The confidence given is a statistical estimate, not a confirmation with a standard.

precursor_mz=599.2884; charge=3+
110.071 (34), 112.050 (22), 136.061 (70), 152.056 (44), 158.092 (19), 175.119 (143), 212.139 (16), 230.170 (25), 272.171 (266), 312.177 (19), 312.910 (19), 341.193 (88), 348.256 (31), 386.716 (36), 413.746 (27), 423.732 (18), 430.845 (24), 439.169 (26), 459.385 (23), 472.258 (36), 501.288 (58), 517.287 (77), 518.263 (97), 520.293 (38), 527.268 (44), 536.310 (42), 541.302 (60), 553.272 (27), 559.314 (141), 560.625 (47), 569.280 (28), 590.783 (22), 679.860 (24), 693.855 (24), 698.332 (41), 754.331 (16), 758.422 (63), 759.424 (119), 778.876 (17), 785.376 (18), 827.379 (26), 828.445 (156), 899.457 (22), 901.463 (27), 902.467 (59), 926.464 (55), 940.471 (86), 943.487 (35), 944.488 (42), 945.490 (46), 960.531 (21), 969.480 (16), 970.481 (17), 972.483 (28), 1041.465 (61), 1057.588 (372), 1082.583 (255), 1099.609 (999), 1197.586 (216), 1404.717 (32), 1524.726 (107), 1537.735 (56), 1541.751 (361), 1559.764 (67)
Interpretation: (tmtpro)-GNRGS(ph)LEGNSQHR, confident
Mods: a TMTpro tag on the N-terminus and phosphorylation on S5
Calculated monoisotopic mass: 1794.8447 Da
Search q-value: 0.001
Neutral mass: 1794.843 Da
Matched peaks:
imm(H) 110.07
y1-NH3 158.09
y1 175.12
y2 312.18
y4 527.27
b11-H3PO4++ 693.86
y6 698.33
b5-H3PO4 758.42
y7 827.38
b6 969.48
b6 isotope 970.48

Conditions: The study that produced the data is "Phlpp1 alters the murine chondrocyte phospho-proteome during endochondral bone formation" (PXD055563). Organism: Mus musculus. The sample: material: chondrocytes; extract: phosphopeptide enriched (Fe-NTA); fraction: 09. enzyme=trypsin. For these measurements the instrument was Orbitrap Fusion Lumos.